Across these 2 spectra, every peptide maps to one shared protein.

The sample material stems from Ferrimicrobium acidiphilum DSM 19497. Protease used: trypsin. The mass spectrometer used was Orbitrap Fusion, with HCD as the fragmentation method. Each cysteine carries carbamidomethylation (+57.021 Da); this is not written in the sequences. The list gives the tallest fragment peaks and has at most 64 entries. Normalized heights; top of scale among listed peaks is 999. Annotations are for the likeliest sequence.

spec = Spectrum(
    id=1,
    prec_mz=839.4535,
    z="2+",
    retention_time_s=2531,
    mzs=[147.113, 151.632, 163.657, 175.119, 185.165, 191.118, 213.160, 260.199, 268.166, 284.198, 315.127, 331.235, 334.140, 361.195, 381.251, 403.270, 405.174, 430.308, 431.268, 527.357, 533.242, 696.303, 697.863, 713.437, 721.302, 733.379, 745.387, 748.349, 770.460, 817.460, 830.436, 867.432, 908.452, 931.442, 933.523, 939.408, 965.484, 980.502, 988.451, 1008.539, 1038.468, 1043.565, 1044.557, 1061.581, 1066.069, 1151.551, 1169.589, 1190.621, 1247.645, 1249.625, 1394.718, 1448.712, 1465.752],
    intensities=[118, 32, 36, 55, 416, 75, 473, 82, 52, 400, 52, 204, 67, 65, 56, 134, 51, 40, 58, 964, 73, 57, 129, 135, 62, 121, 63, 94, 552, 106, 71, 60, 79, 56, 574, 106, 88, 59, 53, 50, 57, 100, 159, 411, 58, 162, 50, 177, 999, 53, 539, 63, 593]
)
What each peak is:
147.113 y1
185.165 a2
213.160 b2
260.199 y2
268.166 int. PVA
284.198 b3
331.235 y3
334.140 int. FGE
381.251 int. PVAI
403.270 a4
430.308 y4
431.268 b4
527.357 y5
697.863 y12++
713.437 y6
733.379 y13++
745.387 b7
770.460 y7
908.452 b8
933.523 y8
965.484 b9
1044.557 y9-NH3
1061.581 y9
1151.551 b10
1190.621 y10
1247.645 y11
1394.718 y12
1448.712 y13-NH3
1465.752 y13
Suggested sequence: IVAFGEQYGWPVAIK
Probability correct: 0.99

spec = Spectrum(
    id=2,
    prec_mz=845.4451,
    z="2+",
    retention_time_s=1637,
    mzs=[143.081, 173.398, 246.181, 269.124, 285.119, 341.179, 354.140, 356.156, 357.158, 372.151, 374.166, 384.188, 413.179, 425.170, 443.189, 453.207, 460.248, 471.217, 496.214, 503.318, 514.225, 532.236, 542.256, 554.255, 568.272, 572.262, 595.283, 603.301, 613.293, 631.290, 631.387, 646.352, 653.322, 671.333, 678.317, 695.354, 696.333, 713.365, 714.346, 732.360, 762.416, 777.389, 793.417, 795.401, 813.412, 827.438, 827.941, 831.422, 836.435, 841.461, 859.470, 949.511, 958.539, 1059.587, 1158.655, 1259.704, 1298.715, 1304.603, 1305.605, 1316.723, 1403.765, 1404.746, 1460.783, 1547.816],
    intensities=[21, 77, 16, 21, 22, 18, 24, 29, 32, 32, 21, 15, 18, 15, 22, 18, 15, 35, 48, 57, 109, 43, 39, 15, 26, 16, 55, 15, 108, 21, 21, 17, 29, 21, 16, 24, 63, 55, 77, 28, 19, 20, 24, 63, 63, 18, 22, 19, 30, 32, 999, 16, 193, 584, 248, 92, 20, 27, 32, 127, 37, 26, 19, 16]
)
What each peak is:
143.081 b2
246.181 y2
269.124 b4-H2O
356.156 b5-H2O
357.158 int. PMQ
374.166 b5
413.179 b6-H2O
503.318 y5
514.225 b7-H2O
532.236 b7
613.293 b8-H2O
714.346 b9-H2O
732.360 b9
762.416 y7
813.412 b10-H2O
831.422 b10
836.435 parent-H2O++
841.461 y8-H2O
859.470 y8
958.539 y9
1059.587 y10
1158.655 y11
1259.704 y12
1298.715 y13-H2O
1316.723 y13
1403.765 y14
1460.783 y15
1547.816 y16
Suggested sequence: AASGSGTVTVPMQGTVVK
Probability correct: 0.99

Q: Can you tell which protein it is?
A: biotin carboxylase (accA1, A0A0D8FYI1).

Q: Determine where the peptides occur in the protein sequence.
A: IVAFGEQYGWPVAIK (144-158), AASGSGTVTVPMQGTVVK (516-533).

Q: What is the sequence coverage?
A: 6% of the sequence (33 out of 589 residues).